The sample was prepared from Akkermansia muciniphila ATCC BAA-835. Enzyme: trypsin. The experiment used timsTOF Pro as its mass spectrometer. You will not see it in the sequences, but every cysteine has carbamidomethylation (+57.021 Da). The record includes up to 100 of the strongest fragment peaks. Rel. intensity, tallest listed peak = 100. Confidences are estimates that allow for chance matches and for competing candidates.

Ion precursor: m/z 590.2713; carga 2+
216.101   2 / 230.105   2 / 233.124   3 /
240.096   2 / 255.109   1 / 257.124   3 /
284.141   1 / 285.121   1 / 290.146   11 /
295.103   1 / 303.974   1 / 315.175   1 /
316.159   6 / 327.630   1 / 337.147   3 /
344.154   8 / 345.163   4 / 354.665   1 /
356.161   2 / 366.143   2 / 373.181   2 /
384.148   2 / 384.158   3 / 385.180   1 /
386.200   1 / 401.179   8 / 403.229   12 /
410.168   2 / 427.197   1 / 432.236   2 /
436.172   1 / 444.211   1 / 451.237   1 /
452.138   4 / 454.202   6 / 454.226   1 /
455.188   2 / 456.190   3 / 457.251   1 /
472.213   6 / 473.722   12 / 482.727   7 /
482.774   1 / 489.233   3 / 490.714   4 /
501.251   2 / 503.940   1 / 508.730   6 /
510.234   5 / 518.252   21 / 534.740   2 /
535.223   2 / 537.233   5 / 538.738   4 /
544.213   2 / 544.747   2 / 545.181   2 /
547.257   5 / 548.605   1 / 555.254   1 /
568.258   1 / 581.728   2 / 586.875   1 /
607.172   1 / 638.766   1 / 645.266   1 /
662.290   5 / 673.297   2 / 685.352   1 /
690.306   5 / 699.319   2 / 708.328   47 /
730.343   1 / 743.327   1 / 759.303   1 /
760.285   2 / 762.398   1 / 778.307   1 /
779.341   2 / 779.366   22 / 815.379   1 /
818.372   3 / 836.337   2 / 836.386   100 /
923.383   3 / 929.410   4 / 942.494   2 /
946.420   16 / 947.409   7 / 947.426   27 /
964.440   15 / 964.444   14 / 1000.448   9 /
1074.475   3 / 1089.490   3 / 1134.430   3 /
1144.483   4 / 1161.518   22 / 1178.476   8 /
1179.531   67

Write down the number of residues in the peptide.
It has 11 residues.

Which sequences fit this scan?
SGAQGAW[Trp->Kynurenin]DIDR, 90%

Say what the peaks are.
290.15 y2, 403.23 y3, 518.25 y4, 708.33 y5, 354.67 y5²⁺, 779.37 y6, 836.39 y7, 964.44 y8, 482.73 y8²⁺, 216.10 b3, 344.15 b4, 401.18 b5, 472.21 b6, 662.29 b7, 386.20 y3-NH3, 818.37 y7-H2O, 946.42 y8-H2O, 947.43 y8-NH3, 473.72 y8-H2O²⁺, 1074.48 y10-H2O, 384.15 b5-NH3, 454.20 b6-H2O, 455.19 b6-NH3, 645.27 b7-NH3, 759.30 b8-H2O, 760.29 b8-NH3, 316.16 a4, 373.18 a5, 1179.53 precursor, 257.12 int. GAQ

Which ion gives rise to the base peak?
At m/z 836.386: y7, corresponding to the last 7 residues (GAWDIDR), charge 1+.

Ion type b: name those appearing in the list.
b3, b4, b5, b6 and b7.

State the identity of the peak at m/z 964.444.
The ion observed at m/z 964.444 is y8. It represents the last 8 residues (QGAWDIDR), charge 1+.

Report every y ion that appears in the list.
y2, y3, y4, y5, y6, y7 and y8.